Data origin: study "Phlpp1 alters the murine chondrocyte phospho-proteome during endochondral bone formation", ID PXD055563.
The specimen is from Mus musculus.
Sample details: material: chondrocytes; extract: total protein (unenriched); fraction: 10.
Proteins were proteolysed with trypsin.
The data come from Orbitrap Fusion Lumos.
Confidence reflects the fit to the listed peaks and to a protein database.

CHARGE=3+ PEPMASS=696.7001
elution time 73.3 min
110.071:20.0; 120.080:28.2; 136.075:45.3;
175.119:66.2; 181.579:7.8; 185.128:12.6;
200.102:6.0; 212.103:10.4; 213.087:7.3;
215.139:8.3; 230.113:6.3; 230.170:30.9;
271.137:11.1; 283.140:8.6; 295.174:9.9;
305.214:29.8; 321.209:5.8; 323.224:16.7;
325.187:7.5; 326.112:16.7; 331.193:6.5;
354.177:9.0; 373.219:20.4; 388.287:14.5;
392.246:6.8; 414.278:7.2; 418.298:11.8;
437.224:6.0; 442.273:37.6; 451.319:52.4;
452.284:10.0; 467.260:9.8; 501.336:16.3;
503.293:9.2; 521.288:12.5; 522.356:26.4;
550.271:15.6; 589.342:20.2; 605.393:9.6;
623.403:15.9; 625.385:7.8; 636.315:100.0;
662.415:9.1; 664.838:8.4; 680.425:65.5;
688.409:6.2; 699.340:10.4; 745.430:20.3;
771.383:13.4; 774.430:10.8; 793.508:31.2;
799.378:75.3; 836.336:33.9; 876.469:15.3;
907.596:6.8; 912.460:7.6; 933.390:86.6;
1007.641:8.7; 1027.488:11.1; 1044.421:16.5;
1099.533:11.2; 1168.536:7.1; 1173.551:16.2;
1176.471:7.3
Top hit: (tmtpro)-HFVGMLPEK(tmtpro)DC(triox)R
Confidence: 90%
Modified residues: a TMTpro tag on the N-terminus, a TMTpro tag on K9 and trioxidation on C11
Molecular formula: C78[13C]14H148N20[15N]4O26S2
Bonds covered: 9 of 11
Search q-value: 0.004
Precursor neutral mass: 2087.078 Da
Peak labels:
| m/z | ion |
|---|---|
| 110.071 | H immonium |
| 120.080 | F immonium |
| 175.119 | y1 |
| 295.174 | b2(2+) |
| 305.214 | intact tag |
| 326.112 | y2 |
| 373.219 | b4(2+) |
| 414.278 | a1 |
| 437.224 | y4(2+) |
| 442.273 | b1 |
| 550.271 | y6(2+) |
| 589.342 | b2 |
| 688.409 | b3 |
| 745.430 | b4 |
| 774.430 | internal PEK(tmtpro)D |
| 876.469 | b5 |
| 1099.533 | y6 |